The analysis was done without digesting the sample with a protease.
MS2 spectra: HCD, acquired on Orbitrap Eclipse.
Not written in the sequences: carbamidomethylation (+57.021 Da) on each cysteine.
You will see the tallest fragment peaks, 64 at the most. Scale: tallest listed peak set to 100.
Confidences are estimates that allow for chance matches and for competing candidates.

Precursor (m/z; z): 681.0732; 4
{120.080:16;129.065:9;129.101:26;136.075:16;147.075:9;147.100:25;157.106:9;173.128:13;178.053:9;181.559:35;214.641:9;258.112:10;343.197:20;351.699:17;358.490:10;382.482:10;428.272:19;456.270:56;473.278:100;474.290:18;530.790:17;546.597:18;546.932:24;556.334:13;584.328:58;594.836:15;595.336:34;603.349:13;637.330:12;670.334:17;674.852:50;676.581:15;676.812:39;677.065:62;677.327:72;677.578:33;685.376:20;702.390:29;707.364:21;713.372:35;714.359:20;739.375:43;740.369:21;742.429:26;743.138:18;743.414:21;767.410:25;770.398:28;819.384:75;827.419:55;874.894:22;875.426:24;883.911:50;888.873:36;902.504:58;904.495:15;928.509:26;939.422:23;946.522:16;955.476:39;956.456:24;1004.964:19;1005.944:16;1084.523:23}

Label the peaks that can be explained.
120.080 imm. F | 428.272 a3 | 456.270 b3 | 473.278 y7++ | 530.790 y8++ | 546.597 y12+++ | 546.932 y12+++ isotope | 556.334 a4 | 584.328 b4 | 594.836 y9++ | 674.852 y10++ | 676.581 prec-H2O++++ | 676.812 prec-NH3++++ | 677.065 prec-NH3++++ isotope | 685.376 a5 | 713.372 b5 | 739.375 y11++ | 742.429 y6-NH3 | 770.398 b6 | 819.384 y12++ | 827.419 b7 | 874.894 y13-H2O++ | 883.911 y13++ | 888.873 b14++ | 928.509 y7-NH3 | 939.422 y14-NH3++ | 955.476 b8 | 1004.964 y16++ | 1084.523 b9

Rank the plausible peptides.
{"RWLQEGGQECECKDWFLRAPR": "99%"}